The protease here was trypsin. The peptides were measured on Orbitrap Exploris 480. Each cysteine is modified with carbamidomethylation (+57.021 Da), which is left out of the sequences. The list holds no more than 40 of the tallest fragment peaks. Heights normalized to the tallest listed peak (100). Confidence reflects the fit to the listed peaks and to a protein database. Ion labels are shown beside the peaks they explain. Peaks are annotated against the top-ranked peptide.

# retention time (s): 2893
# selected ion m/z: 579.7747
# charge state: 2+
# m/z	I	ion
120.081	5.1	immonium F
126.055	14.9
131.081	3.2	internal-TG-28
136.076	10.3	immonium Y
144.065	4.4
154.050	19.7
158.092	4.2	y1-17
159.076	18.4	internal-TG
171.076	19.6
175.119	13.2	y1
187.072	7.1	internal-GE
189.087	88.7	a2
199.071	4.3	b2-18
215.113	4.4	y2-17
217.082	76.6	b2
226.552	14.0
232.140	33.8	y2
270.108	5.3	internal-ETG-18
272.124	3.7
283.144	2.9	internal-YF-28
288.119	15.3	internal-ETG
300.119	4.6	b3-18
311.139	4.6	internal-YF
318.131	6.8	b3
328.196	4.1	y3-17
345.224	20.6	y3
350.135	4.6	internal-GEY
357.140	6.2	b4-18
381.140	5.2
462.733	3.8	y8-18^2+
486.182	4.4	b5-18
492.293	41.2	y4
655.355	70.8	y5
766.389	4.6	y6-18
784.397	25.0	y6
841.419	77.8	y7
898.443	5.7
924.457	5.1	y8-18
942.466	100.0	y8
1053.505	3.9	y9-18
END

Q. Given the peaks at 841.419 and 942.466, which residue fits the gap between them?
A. Gap of 101.047 observed, consistent with residue mass 101.048 for threonine (T).

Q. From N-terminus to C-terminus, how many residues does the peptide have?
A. Its length is 10 residues.

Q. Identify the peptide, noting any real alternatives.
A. {"SETGEYFIGR": "confident"}